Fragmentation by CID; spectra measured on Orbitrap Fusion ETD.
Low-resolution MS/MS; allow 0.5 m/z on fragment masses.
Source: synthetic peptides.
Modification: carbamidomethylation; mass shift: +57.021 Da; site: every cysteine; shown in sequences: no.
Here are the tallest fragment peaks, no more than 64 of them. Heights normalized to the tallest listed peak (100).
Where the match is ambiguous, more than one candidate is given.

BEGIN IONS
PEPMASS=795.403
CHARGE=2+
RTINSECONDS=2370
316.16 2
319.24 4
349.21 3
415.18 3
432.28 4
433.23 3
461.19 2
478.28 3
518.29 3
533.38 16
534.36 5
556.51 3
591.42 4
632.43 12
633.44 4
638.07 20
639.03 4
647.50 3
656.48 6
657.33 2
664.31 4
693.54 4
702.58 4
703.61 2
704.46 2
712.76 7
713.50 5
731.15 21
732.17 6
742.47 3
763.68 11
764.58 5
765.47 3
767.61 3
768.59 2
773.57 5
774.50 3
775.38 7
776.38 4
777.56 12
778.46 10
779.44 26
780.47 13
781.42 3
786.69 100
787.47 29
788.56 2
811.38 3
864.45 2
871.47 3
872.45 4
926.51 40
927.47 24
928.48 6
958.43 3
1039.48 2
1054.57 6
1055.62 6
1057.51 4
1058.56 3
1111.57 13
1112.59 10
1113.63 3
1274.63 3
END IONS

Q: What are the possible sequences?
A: EGEYGKFFVTISGR
Reliability: secure, 99%

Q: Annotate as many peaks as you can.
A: 316.16 b3, 319.24 y3, 415.18 y4-NH3, 432.28 y4, 461.19 b4-H2O, 533.38 y5, 534.36 y5 iso1, 632.43 y6, 633.44 y6 iso1, 638.07 y11++, 664.31 b6, 731.15 y13++, 779.44 y7, 780.47 y7 iso1, 786.69 prec-H2O++, 811.38 b7, 926.51 y8, 927.47 y8 iso1, 958.43 b8, 1039.48 b9-H2O, 1054.57 y9, 1057.51 b9, 1058.56 b9 iso1, 1111.57 y10, 1112.59 y10 iso1, 1274.63 y11

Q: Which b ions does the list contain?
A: b3, b6, b7, b8 and b9.